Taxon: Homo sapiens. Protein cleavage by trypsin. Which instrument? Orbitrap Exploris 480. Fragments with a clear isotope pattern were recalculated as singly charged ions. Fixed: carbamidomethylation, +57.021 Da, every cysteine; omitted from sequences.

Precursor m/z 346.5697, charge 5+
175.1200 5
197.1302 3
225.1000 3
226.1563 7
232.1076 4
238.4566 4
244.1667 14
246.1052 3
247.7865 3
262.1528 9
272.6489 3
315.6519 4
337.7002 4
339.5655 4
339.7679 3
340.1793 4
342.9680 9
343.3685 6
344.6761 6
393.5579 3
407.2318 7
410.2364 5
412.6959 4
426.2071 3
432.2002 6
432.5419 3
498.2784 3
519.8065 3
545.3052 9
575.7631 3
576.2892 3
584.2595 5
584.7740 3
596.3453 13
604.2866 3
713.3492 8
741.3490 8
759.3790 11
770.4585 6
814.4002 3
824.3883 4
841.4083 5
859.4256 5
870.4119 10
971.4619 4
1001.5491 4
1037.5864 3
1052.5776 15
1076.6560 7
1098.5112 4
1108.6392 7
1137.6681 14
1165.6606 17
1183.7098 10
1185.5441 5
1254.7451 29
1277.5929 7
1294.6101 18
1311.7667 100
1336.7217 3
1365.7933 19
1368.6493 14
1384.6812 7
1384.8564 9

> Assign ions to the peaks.
244.1667 [y2+ +PK]; 407.2318 [y3+ +Y]; 272.6489 [y4++ +H]; 344.6761 [y6++ +GS]; 759.3790 [y7+ +A]; 225.1000 [b2+ +HS]; 246.1052 [b4++ +EH]; 604.2866 [b5+ +I]; 741.3490 [b6+ +H]; 247.7865 [b6+++]; 1098.5112 [b10+]; 1185.5441 [b11+ +S]; 226.1563 [y2-H2O+]; 870.4119 [y8-NH3+]; 971.4619 [y9-NH3+]; 824.3883 [b7-H2O+]; 412.6959 [b7-H2O++]; 576.2892 [a5+]; 713.3492 [a6+]; 342.9680 [precursor-H2O^5]

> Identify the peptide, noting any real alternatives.
HSEHIHTQAGSHYPK (very strong)